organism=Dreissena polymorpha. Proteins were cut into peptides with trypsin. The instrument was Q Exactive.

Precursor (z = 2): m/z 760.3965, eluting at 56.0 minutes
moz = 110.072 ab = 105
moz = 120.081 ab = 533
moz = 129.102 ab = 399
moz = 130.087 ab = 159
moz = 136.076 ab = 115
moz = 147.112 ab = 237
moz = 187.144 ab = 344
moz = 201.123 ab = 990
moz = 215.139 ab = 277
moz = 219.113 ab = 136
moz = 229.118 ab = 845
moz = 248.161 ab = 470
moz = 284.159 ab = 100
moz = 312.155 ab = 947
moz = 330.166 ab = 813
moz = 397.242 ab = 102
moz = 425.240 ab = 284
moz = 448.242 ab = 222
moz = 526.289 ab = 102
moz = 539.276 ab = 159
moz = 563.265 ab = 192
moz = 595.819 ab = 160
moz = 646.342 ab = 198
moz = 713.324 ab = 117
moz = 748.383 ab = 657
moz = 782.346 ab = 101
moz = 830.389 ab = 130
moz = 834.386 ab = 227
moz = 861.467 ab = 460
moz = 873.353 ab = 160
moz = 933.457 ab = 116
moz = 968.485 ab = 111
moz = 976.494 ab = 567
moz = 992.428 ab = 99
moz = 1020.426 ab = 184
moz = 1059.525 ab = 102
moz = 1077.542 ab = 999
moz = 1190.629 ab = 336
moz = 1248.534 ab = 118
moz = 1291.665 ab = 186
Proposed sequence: DLTLTDIGKDAETK
Match confidence: 99%
Could also be: none
Mods: none
Precursor mass error: +0.5 ppm
Matched intensity: 80%
Bond coverage: 10 of 13
Protein match: Tyrosine-protein kinase (DPMN_083913, A0A9D3Y9P6)
Protein's organism: Dreissena polymorpha
Measured neutral mass: 1518.778 Da
Order not fixed by the main ion series: D1-L2, G8-K9, A11-E12
Ions assigned: y10 at 1077.542; a2 at 201.123; b3-H2O at 312.155; b2 at 229.118; b3 at 330.166; y7 at 748.383; y9 at 976.494; y2 at 248.161; y8 at 861.467; y1-H2O at 129.102; int(LT-CO) at 187.144; y11 at 1190.629; b4-H2O at 425.240; int(LT) at 215.139; y1 at 147.112; y4 at 448.242; y12^2+ at 646.342; y5 at 563.265; y12 at 1291.665; y11^2+ at 595.819; y10^2+ at 539.276; y1-NH3 at 130.087; y10-H2O at 1059.525; b5-H2O at 526.289